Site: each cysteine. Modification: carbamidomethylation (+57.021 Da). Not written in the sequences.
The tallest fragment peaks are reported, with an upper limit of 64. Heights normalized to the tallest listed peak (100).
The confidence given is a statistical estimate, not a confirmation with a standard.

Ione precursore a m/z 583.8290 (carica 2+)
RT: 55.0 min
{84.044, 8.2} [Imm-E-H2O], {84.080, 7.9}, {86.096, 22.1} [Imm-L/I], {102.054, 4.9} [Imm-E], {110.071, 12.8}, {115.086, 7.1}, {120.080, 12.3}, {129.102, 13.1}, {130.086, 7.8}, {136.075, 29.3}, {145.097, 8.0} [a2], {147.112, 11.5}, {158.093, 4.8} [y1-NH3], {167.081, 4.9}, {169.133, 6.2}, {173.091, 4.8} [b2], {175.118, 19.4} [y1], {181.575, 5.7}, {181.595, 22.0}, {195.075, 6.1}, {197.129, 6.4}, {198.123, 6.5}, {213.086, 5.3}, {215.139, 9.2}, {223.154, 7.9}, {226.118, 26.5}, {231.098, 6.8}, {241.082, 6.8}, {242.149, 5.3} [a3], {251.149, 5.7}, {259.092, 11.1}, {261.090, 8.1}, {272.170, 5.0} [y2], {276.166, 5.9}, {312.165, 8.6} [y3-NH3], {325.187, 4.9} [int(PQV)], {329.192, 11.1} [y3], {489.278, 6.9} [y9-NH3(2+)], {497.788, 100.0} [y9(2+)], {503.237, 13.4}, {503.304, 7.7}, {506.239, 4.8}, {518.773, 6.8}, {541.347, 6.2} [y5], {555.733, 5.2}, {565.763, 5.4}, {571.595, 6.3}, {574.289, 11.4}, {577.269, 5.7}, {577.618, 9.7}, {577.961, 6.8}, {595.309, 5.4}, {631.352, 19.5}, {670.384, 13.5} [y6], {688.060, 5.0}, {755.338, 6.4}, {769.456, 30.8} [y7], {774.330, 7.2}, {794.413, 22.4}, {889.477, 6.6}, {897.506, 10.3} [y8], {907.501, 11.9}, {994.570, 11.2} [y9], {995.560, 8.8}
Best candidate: TAPQVELVGPR [0.99]
Modified residues: none; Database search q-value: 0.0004; From protein: Periaxin (PRX, Q9BXM0); Species: Homo sapiens; Observed mass: 1165.643 Da; Peptide ends: one end was not made by the enzyme

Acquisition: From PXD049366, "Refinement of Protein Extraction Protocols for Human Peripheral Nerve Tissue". Biological source: Homo sapiens. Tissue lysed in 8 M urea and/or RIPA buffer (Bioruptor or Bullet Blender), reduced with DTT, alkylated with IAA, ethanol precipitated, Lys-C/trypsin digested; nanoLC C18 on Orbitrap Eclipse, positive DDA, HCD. Proteolytic enzyme: trypsin. Instrument = Orbitrap Eclipse; fragmentation = HCD.